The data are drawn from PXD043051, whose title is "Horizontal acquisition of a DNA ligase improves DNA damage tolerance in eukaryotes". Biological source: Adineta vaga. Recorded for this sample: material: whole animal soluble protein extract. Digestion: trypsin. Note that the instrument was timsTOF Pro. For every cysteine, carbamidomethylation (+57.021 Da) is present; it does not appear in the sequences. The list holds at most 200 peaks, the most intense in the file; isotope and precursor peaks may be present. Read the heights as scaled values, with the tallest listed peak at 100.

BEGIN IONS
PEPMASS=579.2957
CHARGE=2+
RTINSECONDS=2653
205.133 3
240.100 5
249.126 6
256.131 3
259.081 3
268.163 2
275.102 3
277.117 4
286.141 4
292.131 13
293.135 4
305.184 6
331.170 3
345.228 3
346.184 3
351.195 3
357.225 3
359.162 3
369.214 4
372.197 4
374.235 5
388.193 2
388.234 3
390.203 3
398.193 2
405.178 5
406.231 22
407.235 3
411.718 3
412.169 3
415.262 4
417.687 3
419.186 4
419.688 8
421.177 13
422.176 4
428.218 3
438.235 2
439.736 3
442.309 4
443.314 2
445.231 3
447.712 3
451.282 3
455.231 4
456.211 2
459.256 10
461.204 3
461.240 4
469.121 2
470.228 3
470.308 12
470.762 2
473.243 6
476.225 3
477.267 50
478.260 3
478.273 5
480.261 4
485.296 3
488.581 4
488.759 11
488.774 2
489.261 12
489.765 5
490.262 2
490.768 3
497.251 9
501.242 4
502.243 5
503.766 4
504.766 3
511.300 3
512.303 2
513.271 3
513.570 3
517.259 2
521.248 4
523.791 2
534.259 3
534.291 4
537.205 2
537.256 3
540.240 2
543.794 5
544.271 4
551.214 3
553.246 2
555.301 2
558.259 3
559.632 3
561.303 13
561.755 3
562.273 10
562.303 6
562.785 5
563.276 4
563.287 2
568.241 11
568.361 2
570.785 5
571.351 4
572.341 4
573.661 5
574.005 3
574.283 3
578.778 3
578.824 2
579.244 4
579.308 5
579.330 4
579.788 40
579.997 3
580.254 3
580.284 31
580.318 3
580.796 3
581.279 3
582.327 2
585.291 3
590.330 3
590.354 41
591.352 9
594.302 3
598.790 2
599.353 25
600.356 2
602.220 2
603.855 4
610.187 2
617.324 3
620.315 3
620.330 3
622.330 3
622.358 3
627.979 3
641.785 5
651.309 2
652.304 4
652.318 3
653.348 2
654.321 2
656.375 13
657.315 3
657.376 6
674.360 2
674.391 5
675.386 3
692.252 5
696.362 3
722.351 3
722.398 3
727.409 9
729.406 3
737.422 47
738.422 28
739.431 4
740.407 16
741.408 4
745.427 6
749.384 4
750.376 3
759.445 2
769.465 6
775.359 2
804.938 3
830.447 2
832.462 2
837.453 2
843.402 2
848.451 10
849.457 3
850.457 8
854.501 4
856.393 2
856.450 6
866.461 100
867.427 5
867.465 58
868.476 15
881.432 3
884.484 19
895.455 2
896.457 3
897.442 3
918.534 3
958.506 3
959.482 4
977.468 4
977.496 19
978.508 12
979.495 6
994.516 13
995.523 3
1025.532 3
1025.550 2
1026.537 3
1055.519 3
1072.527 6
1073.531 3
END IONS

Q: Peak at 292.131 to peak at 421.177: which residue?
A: Observed difference: 129.046. Matching residue: glutamate (E). Residue mass: 129.043.

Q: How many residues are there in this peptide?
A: It has 10 residues.

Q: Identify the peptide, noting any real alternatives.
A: YQEFIATTGK, 99%

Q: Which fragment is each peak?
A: 866.461 (y8); 867.465 (y8+i); 477.267 (y5); 737.422 (y7); 590.354 (y6); 738.422 (y7+i); 406.231 (y4); 977.496 (y9-17); 868.476 (y8+2i); 292.131 (b2); 994.516 (y9); 421.177 (b3); 489.261 (y9-18^2+i); 568.241 (b4); 488.759 (y9-18^2); 459.256 (y5-18); 848.451 (y8-18); 591.352 (y6+i); 305.184 (y3); 249.126 (EF-28 internal); 478.273 (y5+i); 570.785 (parent-17^2); 489.765 (y9-18^2+2i); 405.178 (QEF internal); 277.117 (EF internal); 572.341 (y6-18); 739.431 (y7+2i); 461.240 (EFIA internal); 293.135 (b2+i); 369.214 (y7^2); 551.214 (b4-17); 995.523 (y9+i); 390.203 (EFI internal); 275.102 (b2-17); 849.457 (y8-18+i); 407.235 (y4+i); 490.262 (y9-18^2+3i)